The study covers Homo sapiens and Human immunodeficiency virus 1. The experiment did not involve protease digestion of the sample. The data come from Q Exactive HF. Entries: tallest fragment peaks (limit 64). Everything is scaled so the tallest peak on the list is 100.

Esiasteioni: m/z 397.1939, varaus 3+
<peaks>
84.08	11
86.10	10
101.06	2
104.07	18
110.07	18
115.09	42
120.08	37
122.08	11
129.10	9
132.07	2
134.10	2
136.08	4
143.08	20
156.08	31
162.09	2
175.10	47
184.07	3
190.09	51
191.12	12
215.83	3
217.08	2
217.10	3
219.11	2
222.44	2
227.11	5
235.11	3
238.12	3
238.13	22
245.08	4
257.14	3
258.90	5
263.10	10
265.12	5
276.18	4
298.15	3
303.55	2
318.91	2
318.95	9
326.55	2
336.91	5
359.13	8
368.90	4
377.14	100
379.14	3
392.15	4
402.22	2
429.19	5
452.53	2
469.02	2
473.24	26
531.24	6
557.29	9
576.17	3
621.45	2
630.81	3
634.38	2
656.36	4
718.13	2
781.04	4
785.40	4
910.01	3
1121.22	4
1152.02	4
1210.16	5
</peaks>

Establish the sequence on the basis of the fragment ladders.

Precursor neutral mass is 1188.560 Da (m/z 397.1939, charge state 3+).

y series from the C-terminal end, starting value H2O + H+ (19.018):
y1 156.08: +137.06 = H
y2 227.11: +71.03 = A
y3 298.15: +71.04 = A
y4 429.19: +131.04 = M
y5 557.29: +128.10 = K
y6 656.36: +99.07 = V
y7 785.40: +129.04 = E
Spacing between the final y ion and MH+: 404.17 = an unassigned stretch

The steps fix [404.17]EVKMAAH, where a mass stands for residues that they leave open.

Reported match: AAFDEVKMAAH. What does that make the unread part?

The gap of 404.17 is AAFD, calculated 404.170.
Whole peptide: calculated 1188.560 Da, measured 1188.560.

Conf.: 0.99
Assignments:
Imm-K-17: 84.08
Imm-H: 110.07
a2: 115.09
Imm-F: 120.08
b2: 143.08
y1: 156.08
y2: 227.11
y3: 298.15
int FDE: 392.15
int KMAA: 402.22
y4: 429.19
y5: 557.29
y6: 656.36
y7: 785.40